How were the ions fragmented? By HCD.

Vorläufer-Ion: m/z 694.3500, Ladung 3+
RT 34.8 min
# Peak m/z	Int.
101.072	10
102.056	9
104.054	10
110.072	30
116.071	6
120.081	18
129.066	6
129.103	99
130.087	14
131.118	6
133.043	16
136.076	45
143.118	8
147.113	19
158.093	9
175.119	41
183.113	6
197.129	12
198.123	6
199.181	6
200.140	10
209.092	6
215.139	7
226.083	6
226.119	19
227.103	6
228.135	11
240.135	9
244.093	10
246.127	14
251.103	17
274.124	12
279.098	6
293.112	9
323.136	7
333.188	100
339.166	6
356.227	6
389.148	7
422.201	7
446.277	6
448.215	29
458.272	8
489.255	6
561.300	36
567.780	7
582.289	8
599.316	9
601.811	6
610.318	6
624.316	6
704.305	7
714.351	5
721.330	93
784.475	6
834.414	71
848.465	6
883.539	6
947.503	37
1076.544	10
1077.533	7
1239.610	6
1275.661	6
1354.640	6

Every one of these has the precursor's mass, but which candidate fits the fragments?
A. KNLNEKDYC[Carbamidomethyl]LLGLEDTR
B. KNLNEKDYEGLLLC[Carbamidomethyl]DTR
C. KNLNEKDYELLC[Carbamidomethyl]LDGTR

C, which is KNLNEKDYELLC[Carbamidomethyl]LDGTR. b and y ions matched in the spectrum: 6 for A, 8 for B and 14 for C.

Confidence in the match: 0.99
Fragment annotation:
102.056 E immonium
133.043 C(cam) immonium
136.076 Y immonium
158.093 y1-NH3
175.119 y1
200.140 int NL-CO
226.083 int NE-H2O
226.119 b2-NH3
228.135 int NL
244.093 int NE
246.127 int LC[Carbamidomethyl]-CO
251.103 int DY-CO
274.124 int LC[Carbamidomethyl]
279.098 int DY
293.112 int YE
333.188 y3
356.227 b3
389.148 int C[Carbamidomethyl]LD
448.215 y4
561.300 y5
567.780 b9++
582.289 b5-NH3
599.316 b5
624.316 b10++
704.305 y6-NH3
721.330 y6
834.414 y7
947.503 y8
1076.544 y9
1239.610 y10
1354.640 y11